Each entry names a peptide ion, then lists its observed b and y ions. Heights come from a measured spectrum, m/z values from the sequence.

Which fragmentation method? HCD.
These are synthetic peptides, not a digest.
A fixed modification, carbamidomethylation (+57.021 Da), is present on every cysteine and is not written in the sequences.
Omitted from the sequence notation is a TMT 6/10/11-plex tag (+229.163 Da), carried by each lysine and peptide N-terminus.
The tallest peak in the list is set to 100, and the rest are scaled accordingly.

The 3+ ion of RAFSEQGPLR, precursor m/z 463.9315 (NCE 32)
175.119	77.8 "y1"
385.256	11.1 "y3"
410.729	33.3 "b5^2+"
442.277	55.6 "y4"
474.759	22.2 "b6^2+"
503.269	100.0 "b7^2+"
551.796	33.3 "b8^2+"
570.336	33.3 "y5"
608.338	44.4 "b9^2+"
699.378	11.1 "y6"
1005.531	11.1 "b7"

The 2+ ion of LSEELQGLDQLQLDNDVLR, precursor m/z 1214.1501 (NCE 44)
175.119	72.0 "y1"
288.203	14.0 "y2"
343.254	45.0 "b1"
387.271	76.0 "y3"
430.286	30.0 "b2"
502.298	9.0 "y4"
559.329	52.0 "b3"
616.341	71.0 "y5"
688.371	100.0 "b4"
731.368	8.0 "y6"
801.456	29.0 "b5"
844.452	8.0 "y7"
929.514	26.0 "b6"
972.511	5.0 "y8"
986.536	26.0 "b7"
1085.595	6.0 "y9"
1099.620	6.0 "b8"
1213.654	23.0 "y10"
1214.647	23.0 "b9"
1328.680	4.0 "y11"
1342.705	5.0 "b10"
1498.786	8.0 "y13"
1626.845	2.0 "y14"

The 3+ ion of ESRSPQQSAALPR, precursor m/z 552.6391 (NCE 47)
175.119	82.5 "y1"
272.172	77.8 "y2"
301.677	46.0 "b3^2+"
345.193	7.9 "b4^2+"
359.213	42.8 "b1"
371.714	1.6 "y7^2+"
385.256	15.9 "y3"
393.719	4.8 "b5^2+"
446.245	28.6 "b2"
456.293	36.5 "y4"
457.748	31.7 "b6^2+"
521.778	38.1 "b7^2+"
527.330	36.5 "y5"
565.294	100.0 "b8^2+"
600.812	100.0 "b9^2+"
602.346	7.9 "b3"
614.362	66.7 "y6"
636.331	44.4 "b10^2+"
649.352	23.8 "y12^2+"
692.873	3.2 "b11^2+"
742.421	46.0 "y7"
786.431	6.3 "b5"
870.479	20.6 "y8"
914.489	7.9 "b6"
967.532	47.6 "y9"
1054.564	19.0 "y10"
1129.580	3.2 "b8"
1200.617	14.3 "b9"
1271.654	4.8 "b10"

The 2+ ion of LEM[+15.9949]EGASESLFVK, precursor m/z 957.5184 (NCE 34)
343.254	42.0 "b1"
376.276	100.0 "y1"
472.297	46.0 "b2"
475.344	38.0 "y2"
555.324	9.0 "y8^2+"
619.332	8.0 "b3"
622.413	36.0 "y3"
735.497	11.0 "y4"
748.375	11.0 "b4"
805.396	3.0 "b5"
822.529	20.0 "y5"
876.433	10.0 "b6"
951.571	9.0 "y6"
963.465	3.0 "b7"
1038.603	13.0 "y7"
1092.508	4.0 "b8"
1109.640	5.0 "y8"
1166.662	15.0 "y9"
1179.540	3.0 "b9"
1292.624	5.0 "b10"
1295.704	5.0 "y10"
1439.693	3.0 "b11"
1442.740	2.0 "y11"
1538.761	3.0 "b12"
1571.782	2.0 "y12"

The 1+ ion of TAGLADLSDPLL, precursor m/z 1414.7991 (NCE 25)
342.239	2.0 "y3"
402.255	2.0 "b2"
459.276	2.0 "b3"
572.361	4.0 "b4"
643.398	7.0 "b5"
758.425	21.0 "b6"
871.509	12.0 "b7"
958.541	11.0 "b8"
1073.568	100.0 "b9"
1170.620	1.0 "b10"
1283.704	11.0 "b11"

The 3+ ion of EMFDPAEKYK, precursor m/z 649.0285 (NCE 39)
359.213	19.0 "b1"
376.276	11.0 "y1"
448.802	9.0 "y3^2+"
490.253	11.0 "b2"
513.323	4.0 "y4^2+"
539.339	9.0 "y2"
548.842	3.0 "y5^2+"
597.368	100.0 "y6^2+"
637.322	6.0 "b3"
654.882	3.0 "y7^2+"
703.873	3.0 "b8^2+"
728.416	2.0 "y8^2+"
752.349	58.0 "b4"
785.405	1.0 "b9^2+"
793.936	4.0 "y9^2+"
920.439	2.0 "b6"
1049.481	2.0 "b7"
1193.729	3.0 "y6"

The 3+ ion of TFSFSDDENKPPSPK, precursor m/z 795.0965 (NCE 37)
237.168	1.0 "y2^2+"
329.210	3.0 "y4^2+"
331.218	23.0 "b1"
376.276	16.0 "y1"
377.737	15.0 "y5^2+"
473.328	70.0 "y2"
478.286	14.0 "b2"
556.366	13.0 "y6^2+"
560.361	22.0 "y3"
565.318	14.0 "b3"
613.387	10.0 "y7^2+"
657.413	37.0 "y4"
677.908	20.0 "y8^2+"
712.387	9.0 "b4"
735.422	15.0 "y9^2+"
754.466	100.0 "y5"
799.419	5.0 "b5"
815.412	41.0 "b10^2+"
836.451	5.0 "y11^2+"
863.938	6.0 "b11^2+"
909.986	3.0 "y12^2+"
914.446	18.0 "b6"
953.502	6.0 "y13^2+"
955.980	7.0 "b13^2+"
1027.036	6.0 "y14^2+"
1029.473	25.0 "b7"
1111.724	1.0 "y6"
1158.515	8.0 "b8"
1272.558	12.0 "b9"
1629.816	4.0 "b10"

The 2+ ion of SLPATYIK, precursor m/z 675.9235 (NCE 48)
317.202	100.0 "b1"
376.276	25.0 "y1"
430.286	24.0 "b2"
489.360	9.0 "y2"
527.339	2.0 "b3"
598.376	5.0 "b4"
652.423	4.0 "y3"
699.424	4.0 "b5"
753.471	3.0 "y4"
824.508	1.0 "y5"
921.561	2.0 "y6"

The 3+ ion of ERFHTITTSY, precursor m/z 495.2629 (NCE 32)
182.081	100.0 "y1"
258.161	1.1 "b2^2+"
269.113	38.5 "y2"
359.213	2.2 "b1"
400.224	15.4 "b4^2+"
450.748	39.6 "b5^2+"
507.290	60.4 "b6^2+"
515.314	2.2 "b2"
557.814	76.9 "b7^2+"
608.338	52.7 "b8^2+"
651.854	36.3 "b9^2+"
799.441	4.4 "b4"
900.489	4.4 "b5"
1013.573	2.2 "b6"

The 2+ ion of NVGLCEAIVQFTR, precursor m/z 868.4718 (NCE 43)
175.119	50.0 "y1"
344.213	100.0 "b1"
423.235	13.0 "y3"
443.282	27.0 "b2"
500.303	38.0 "b3"
613.387	27.0 "b4"
650.362	16.0 "y5"
773.418	18.0 "b5"
834.483	45.0 "y7"
902.460	43.0 "b6"
963.526	17.0 "y8"
973.497	55.0 "b7"
1086.582	13.0 "b8"
1123.556	20.0 "y9"
1293.662	34.0 "y11"
1392.730	16.0 "y12"